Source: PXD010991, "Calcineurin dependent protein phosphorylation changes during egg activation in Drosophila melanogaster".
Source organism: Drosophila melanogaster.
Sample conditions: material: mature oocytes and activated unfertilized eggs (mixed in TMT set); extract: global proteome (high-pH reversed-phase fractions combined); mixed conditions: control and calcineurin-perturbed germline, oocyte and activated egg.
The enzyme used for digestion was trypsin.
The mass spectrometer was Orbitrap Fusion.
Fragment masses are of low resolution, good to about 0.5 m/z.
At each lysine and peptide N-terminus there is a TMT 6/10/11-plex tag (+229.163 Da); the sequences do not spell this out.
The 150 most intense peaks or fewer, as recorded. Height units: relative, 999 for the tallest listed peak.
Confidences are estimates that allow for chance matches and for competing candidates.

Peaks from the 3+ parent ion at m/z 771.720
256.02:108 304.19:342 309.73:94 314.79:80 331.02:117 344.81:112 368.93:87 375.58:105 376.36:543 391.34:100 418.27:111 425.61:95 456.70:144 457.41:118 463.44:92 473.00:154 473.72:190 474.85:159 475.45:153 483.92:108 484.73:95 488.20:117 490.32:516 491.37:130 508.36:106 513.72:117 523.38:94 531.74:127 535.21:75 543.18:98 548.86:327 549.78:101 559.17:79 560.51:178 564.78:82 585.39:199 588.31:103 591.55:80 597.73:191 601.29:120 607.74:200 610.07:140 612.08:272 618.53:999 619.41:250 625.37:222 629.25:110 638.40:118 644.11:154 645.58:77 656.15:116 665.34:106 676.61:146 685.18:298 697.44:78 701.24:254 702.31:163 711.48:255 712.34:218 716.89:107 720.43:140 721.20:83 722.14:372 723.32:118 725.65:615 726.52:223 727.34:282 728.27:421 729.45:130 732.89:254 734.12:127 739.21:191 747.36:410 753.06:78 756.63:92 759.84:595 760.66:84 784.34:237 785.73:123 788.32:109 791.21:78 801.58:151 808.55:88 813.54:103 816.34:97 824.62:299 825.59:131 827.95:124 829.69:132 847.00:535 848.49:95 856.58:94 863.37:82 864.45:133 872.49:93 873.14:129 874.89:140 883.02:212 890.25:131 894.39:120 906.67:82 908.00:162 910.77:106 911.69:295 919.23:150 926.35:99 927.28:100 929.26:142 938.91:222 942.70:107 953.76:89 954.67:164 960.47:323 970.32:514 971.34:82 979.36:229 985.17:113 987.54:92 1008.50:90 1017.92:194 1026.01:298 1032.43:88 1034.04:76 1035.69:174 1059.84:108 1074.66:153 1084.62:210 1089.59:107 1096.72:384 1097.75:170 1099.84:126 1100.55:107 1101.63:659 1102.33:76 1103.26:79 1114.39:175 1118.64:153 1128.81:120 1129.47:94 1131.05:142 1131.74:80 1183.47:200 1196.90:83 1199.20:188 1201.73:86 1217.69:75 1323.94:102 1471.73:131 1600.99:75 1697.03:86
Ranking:
- STPPIVSNASS(ph)DTEQNK	moderate
- STPPIVSNASSDT(ph)EQNK	very weak
- STPPIVSNAS(ph)SDTEQNK	very weak
Species: Drosophila melanogaster
Matched peaks (top candidate):
376.36,y1
418.27,b2
490.32,y2
491.37,y2 isotope
513.72,b8^2+
548.86,b9^2+
618.53,y3
619.41,y3 isotope
697.44,a5
725.65,b5
726.52,b5 isotope
739.21,precursor-H3PO4^3+
747.36,y4
824.62,b6
825.59,b6 isotope
848.49,y5 or b14^2+
911.69,b7
960.47,b16-H2O^2+
1096.72,b9
1097.75,b9 isotope
1217.69,y8